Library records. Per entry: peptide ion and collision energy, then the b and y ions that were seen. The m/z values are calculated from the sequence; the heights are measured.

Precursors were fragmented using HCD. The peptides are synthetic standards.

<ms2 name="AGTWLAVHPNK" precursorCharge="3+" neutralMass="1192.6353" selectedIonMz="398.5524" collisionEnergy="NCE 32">
<mz>129.066 131.081 147.113 179.608 230.114 248.137 261.156 297.672 333.190 358.208 389.732 467.251 482.772 495.267 529.277 594.336 665.373 778.457 964.536</mz>
<h>26 4 57 2 11 9 18 6 9 100 18 1 3 19 1 14 43 25 2</h>
<label>"b2" "y2++" "y1" "y3++" "b3" "y4++" "y2" "y5++" "y6++" "y3" "y7++" "b9++" "y8++" "y4" "b5" "y5" "y6" "y7" "y8"</label>
</ms2>

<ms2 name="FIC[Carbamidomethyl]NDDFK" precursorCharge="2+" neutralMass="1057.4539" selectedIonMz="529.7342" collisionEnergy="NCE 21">
<mz>147.113 261.160 294.181 399.658 409.208 421.190 456.200 524.235 535.233 638.278 650.260 765.287 798.309 911.393</mz>
<h>2 35 14 7 2 6 9 2 1 10 1 7 100 6</h>
<label>"y1" "b2" "y2" "y6++" "y3" "b3" "y7++" "y4" "b4" "y5" "b5" "b6" "y6" "y7"</label>
</ms2>

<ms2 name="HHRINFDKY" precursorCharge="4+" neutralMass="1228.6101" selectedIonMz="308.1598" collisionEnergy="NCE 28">
<mz>138.066 182.081 216.117 272.659 275.125 286.639 310.176 329.680 403.214 425.203 431.226 460.728</mz>
<h>12 7 66 14 13 4 27 100 6 24 8 4</h>
<label>"b2++" "y1" "b3++" "b4++" "b2" "y4++" "y2" "b5++" "b6++" "y3" "b3" "b7++"</label>
</ms2>

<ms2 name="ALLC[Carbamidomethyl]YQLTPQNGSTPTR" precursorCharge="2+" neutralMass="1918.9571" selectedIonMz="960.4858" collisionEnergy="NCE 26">
<mz>175.119 185.128 298.213 373.219 458.243 474.267 618.321 621.307 732.363 749.365 811.883 862.449 868.425 957.475 963.497 1058.522 1171.607 1299.665 1462.729 1622.759</mz>
<h>2 6 6 14 6 3 7 4 3 12 2 7 4 100 9 46 24 16 13 4</h>
<label>"y1" "b2" "b3" "y3" "b4" "y4" "y6" "b5" "y7" "b6" "y14++" "b7" "y15++" "y9" "b8" "y10" "y11" "y12" "y13" "y14"</label>
</ms2>

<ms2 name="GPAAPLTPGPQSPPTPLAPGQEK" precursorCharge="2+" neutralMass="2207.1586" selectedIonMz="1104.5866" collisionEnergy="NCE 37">
<mz>147.113 155.081 226.119 276.155 297.156 394.208 404.214 461.235 507.293 558.288 567.811 608.340 611.327 629.325 742.409 800.920 839.462 859.467 940.510 1037.563 1074.558 1134.615 1221.647 1446.759 1503.780 1600.833</mz>
<h>3 18 43 3 17 4 4 10 9 100 2 9 2 26 2 4 29 4 3 9 4 57 7 3 2 12</h>
<label>"y1" "b2" "b3" "y2" "b4" "b5" "y3" "y4" "b6" "y5" "y11++" "b7" "y12++" "y6" "y7" "y16++" "y8" "b10" "y9" "y10" "b12" "y11" "y12" "y14" "y15" "y16"</label>
</ms2>

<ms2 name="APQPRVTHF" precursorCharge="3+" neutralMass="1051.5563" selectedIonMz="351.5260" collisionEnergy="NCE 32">
<mz>166.086 169.097 303.145 330.185 378.711 404.193 442.741 491.267 659.362 750.426 756.415 884.474</mz>
<h>40 5 22 1 62 6 22 19 4 1 100 14</h>
<label>"y1" "b2" "y2" "y5++" "y6++" "y3" "y7++" "y8++" "y5" "b7" "y6" "y7"</label>
</ms2>

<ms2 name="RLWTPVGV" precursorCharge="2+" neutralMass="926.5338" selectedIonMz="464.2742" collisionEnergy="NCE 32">
<mz>118.086 175.108 270.192 274.176 279.163 327.690 371.229 377.224 472.277 557.319 654.372 753.441 810.462</mz>
<h>74 59 3 1 2 2 7 2 1 100 5 53 24</h>
<label>"y1" "y2" "b2" "y3" "b4++" "b5++" "y4" "b6++" "y5" "b4" "b5" "b6" "b7"</label>
</ms2>

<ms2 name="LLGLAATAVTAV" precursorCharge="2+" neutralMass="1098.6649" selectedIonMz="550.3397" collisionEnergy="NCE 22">
<mz>118.086 189.123 227.175 284.197 290.171 389.239 397.281 460.277 468.318 539.355 561.324 632.361 640.403 703.398 711.440 810.508 873.504 911.556 982.593</mz>
<h>64 100 49 11 68 12 18 14 15 22 18 6 15 5 27 49 6 52 26</h>
<label>"y1" "y2" "b2" "b3" "y3" "y4" "b4" "y5" "b5" "b6" "y6" "y7" "b7" "y8" "b8" "b9" "y10" "b10" "b11"</label>
</ms2>

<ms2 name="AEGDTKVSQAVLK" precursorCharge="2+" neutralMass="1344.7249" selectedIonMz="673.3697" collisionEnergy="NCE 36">
<mz>147.113 201.087 260.197 487.306 573.330 645.393 701.346 744.461 872.556 987.474</mz>
<h>100 60 86 23 38 56 25 74 24 38</h>
<label>"y1" "b2" "y2" "y9++" "y11++" "y6" "b7" "y7" "y8" "b10"</label>
</ms2>